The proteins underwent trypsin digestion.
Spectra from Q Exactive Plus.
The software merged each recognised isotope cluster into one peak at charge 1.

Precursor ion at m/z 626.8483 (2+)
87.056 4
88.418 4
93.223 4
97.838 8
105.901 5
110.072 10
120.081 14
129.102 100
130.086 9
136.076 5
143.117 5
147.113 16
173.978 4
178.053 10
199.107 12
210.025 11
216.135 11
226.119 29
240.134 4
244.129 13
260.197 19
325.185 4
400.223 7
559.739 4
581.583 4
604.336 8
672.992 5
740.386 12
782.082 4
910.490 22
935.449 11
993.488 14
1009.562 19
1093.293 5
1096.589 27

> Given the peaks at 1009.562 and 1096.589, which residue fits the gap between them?
They sit 87.027 apart, and that matches serine (S) (residue mass 87.032).

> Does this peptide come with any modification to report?
Yes. Reportable: carbamidomethylation on the N-terminus.

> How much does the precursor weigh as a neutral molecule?
The m/z less the proton mass (1.00728), all multiplied by 2, is 1251.682 Da.

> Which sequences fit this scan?
(cam)-VSVGIHLDDLK
Certainty: very likely, 85%

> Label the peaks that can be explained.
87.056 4 n/a
88.418 4 n/a
93.223 4 n/a
97.838 8 n/a
105.901 5 n/a
110.072 10 immonium H
120.081 14 n/a
129.102 100 a1
130.086 9 y1-NH3
136.076 5 n/a
143.117 5 n/a
147.113 16 y1
173.978 4 n/a
178.053 10 n/a
199.107 12 n/a
210.025 11 n/a
216.135 11 a2
226.119 29 b2-H2O
240.134 4 n/a
244.129 13 b2
260.197 19 y2
325.185 4 b3-H2O
400.223 7 b4
559.739 4 n/a
581.583 4 n/a
604.336 8 n/a
672.992 5 n/a
740.386 12 y6
782.082 4 n/a
910.490 22 y8
935.449 11 n/a
993.488 14 b9
1009.562 19 y9
1093.293 5 n/a
1096.589 27 y10